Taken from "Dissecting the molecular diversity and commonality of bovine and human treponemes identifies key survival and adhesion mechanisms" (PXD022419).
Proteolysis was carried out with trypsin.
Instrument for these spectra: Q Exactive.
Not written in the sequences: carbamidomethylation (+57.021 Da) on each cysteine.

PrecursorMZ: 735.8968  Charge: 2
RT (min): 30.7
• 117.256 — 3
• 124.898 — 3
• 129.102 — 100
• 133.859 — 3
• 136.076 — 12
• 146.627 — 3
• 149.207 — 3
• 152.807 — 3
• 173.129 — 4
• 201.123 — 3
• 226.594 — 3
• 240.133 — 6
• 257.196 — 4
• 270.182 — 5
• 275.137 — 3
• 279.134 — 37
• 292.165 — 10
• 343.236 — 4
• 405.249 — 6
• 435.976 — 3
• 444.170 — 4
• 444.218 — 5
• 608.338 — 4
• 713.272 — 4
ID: YKLTVSDEKKPY, probability 90%
Elemental formula: C68H107N15O21 | Monoisotopic mass: 1469.7766 Da | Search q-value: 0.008
Explained peaks: imm(Y) 136.08, b2-NH3 275.14, y2 279.13, b2 292.17, KLT internal 343.24, b3 405.25